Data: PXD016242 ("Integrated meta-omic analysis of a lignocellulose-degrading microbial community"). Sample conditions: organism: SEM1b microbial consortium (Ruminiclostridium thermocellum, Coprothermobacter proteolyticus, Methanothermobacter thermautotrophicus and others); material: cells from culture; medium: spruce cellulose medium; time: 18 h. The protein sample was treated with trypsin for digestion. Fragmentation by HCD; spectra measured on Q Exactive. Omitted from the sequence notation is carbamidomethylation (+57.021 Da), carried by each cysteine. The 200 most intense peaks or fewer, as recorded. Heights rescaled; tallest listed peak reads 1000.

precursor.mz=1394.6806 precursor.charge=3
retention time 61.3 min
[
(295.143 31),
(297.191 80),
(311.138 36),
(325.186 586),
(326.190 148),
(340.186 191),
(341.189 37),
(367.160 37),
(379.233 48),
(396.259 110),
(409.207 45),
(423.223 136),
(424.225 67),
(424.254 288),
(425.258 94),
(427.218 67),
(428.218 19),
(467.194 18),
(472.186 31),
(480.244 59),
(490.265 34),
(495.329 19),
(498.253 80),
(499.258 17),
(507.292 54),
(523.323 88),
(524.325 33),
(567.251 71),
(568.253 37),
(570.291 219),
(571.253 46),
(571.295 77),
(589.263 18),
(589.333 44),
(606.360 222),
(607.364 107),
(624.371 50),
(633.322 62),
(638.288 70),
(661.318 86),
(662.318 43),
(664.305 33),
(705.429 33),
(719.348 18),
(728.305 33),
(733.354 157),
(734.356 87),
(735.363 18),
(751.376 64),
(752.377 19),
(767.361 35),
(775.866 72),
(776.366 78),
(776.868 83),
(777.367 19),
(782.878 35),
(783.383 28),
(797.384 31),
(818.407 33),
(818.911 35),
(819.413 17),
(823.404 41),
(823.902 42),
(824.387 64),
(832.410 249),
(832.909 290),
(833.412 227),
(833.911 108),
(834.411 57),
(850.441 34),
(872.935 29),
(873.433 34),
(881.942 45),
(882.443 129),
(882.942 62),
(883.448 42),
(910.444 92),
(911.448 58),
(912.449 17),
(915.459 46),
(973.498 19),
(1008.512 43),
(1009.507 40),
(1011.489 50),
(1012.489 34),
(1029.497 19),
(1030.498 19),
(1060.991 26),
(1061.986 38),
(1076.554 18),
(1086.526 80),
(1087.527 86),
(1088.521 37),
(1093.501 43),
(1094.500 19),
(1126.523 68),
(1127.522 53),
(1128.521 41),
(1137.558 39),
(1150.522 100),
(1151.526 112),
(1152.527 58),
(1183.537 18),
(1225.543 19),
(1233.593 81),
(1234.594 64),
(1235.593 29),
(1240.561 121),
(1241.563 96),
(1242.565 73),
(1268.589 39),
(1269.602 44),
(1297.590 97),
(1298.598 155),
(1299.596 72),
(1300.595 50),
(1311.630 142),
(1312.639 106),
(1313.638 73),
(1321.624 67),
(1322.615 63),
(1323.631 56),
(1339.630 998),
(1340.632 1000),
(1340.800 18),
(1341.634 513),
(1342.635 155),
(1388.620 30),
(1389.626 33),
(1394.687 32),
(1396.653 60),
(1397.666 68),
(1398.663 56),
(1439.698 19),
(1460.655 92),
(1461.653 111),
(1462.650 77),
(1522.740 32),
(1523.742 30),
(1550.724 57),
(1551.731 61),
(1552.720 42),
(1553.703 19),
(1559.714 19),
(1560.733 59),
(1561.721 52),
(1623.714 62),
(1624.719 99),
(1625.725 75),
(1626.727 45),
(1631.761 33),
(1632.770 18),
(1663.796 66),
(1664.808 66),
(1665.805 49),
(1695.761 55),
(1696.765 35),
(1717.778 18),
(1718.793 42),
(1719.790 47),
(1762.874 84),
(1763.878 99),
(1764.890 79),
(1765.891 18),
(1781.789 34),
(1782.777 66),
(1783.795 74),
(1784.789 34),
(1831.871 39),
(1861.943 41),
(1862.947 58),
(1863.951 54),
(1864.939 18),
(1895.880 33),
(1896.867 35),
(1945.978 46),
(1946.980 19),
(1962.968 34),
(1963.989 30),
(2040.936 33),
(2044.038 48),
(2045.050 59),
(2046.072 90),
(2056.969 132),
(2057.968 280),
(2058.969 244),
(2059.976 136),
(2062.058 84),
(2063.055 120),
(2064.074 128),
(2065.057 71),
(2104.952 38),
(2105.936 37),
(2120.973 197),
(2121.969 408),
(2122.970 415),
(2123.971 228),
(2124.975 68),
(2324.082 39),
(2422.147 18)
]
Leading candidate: AMEGTVLAHTDGGVPNLVVTVPELSAYYFGNM[+15.9949]VYFFEK 99%
Mods: oxidation on M32
Precursor mass error: +0.8 ppm
Explained intensity: 74%
Bond coverage: 21 of 37
Source protein: Glucose-6-phosphate isomerase (pgi, A3DBX9)
Protein's organism: Acetivibrio thermocellus
Measured neutral mass: 4181.020 Da
Stretches of unproven order: A1-V6, L7-H9, P15-N16, T20-V21, P22-L24, S25-A26, N31-V33, F36-K38
Peak labels:
int. PNL: 325.19
int. PNL iso1: 326.19
int. PEL: 340.19
int. PEL iso1: 341.19
y3: 423.22
y3 iso1: 424.23
int. VPNL: 424.25
int. VPNL iso1: 425.26
int. TVPE: 427.22
int. TVPE iso1: 428.22
b5-H2O: 472.19
int. PELSA: 498.25
int. PELSA iso1: 499.26
int. PNLVV: 523.32
int. PNLVV iso1: 524.33
y9-NH3(2+): 567.25
y4: 570.29
b6-H2O: 571.25
y4 iso1: 571.30
b6: 589.26
int. PNLVVT: 624.37
b14-H2O(2+): 661.32
y5: 733.35
y5 iso1: 734.36
y5 iso2: 735.36
b16(2+): 775.87
b16(2+) iso1: 776.37
b16(2+) iso2: 776.87
b16(2+) iso3: 777.37
b17-H2O(2+): 823.40
b17-H2O(2+) iso1: 823.90
b18-H2O(2+): 872.94
b18-NH3(2+): 873.43
b18(2+): 881.94
a9: 882.44
a9 iso1: 883.45
b9: 910.44
b9 iso1: 911.45
b9 iso2: 912.45
y7-CH4SO: 915.46
b10: 1011.49
b10 iso1: 1012.49
y8-CH4SO: 1029.50
y8-CH4SO iso1: 1030.50
y17(2+): 1060.99
y9-CH4SO: 1086.53
y9-CH4SO iso1: 1087.53
y9-CH4SO iso2: 1088.52
y8: 1093.50
y8 iso1: 1094.50
b11: 1126.52
b11 iso1: 1127.52
b11 iso2: 1128.52
y9: 1150.52
y9 iso1: 1151.53
y9 iso2: 1152.53
b12: 1183.54
y10-CH4SO: 1233.59
y10-CH4SO iso1: 1234.59
y10-CH4SO iso2: 1235.59
b13: 1240.56
b13 iso1: 1241.56
b13 iso2: 1242.57
y10: 1297.59
y10 iso1: 1298.60
y10 iso2: 1299.60
y10 iso3: 1300.60
a14: 1311.63
a14 iso1: 1312.64
a14 iso2: 1313.64
b14-H2O: 1321.62
b14: 1339.63
b14 iso1: 1340.63
b14 iso2: 1341.63
b14 iso3: 1342.64
y11-CH4SO: 1396.65
y11-CH4SO iso1: 1397.67
y11-CH4SO iso2: 1398.66
y11: 1460.66
y11 iso1: 1461.65
y11 iso2: 1462.65
b16: 1550.72
b16 iso1: 1551.73
y12-CH4SO: 1559.71
y12: 1623.71
y12 iso1: 1624.72
y12 iso2: 1625.73
y12 iso3: 1626.73
b17: 1663.80
b17 iso1: 1664.81
b17 iso2: 1665.81
y14-CH4SO: 1717.78
b18: 1762.87
b18 iso1: 1763.88
b18 iso2: 1764.89
b18 iso3: 1765.89
y14: 1781.79
b19: 1861.94
b19 iso1: 1862.95
b19 iso2: 1863.95
b19 iso3: 1864.94
b20-NH3: 1945.98
b20-NH3 iso1: 1946.98
b21-H2O: 2044.04
b21-H2O iso1: 2045.05
y17-CH4SO: 2056.97
y17-CH4SO iso1: 2057.97
y17-CH4SO iso2: 2058.97
y17-CH4SO iso3: 2059.98
b21: 2062.06
b21 iso1: 2063.06
b21 iso2: 2064.07
y17: 2120.97
y17 iso1: 2121.97
y17 iso2: 2122.97
y17 iso3: 2123.97